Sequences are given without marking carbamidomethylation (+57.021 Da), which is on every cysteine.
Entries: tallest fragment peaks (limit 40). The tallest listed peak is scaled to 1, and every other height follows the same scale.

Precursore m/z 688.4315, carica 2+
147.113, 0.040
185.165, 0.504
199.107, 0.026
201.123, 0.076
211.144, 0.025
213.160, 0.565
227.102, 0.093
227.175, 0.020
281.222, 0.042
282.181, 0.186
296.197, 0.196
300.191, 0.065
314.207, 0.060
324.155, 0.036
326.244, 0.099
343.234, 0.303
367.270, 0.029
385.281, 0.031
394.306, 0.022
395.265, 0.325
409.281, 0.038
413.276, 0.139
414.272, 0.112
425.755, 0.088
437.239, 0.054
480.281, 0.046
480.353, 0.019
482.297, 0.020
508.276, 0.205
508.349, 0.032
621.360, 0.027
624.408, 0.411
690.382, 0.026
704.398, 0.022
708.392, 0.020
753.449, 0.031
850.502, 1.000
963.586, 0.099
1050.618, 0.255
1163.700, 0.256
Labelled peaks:
  147.113 y1
  343.234 y3
  414.272 y4
  624.408 y6
  753.449 y7
  850.502 y8
  425.755 y8 2+
  963.586 y9
  482.297 y9 2+
  1050.618 y10
  1163.700 y11
  213.160 b2
  326.244 b3
  413.276 b4
  395.265 b4-H2O
  508.349 b5-H2O
  185.165 a2
  385.281 a4
  199.107 internal PE-CO
  201.123 internal LS
  211.144 internal LP
  227.102 internal PE
  282.181 internal PLA
  296.197 internal LSL-H2O
  300.191 internal VLS
  314.207 internal LSL
  324.155 internal PEP
  437.239 internal LPEP
  508.276 internal PEPLA
Peptide matches:
  IVLSLPEPLAPVK (0.99)
Share of listed intensity explained: 95% | Source protein: Glycine--tRNA ligase (glyQS, A0A2G8IB27) | Protein's organism: Prevotella intermedia

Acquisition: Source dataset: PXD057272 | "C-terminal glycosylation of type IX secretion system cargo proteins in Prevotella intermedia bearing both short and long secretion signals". This sample is of Prevotella intermedia ATCC 25611 = DSM 20706 origin. Sample details: strain: ATCC 25611; medium: brain-heart infusion and tryptic soy broth with hemin, vitamin K and cysteine; time: 24 h growth. Digested with trypsin. Measurements were performed with Orbitrap Fusion Lumos as the instrument.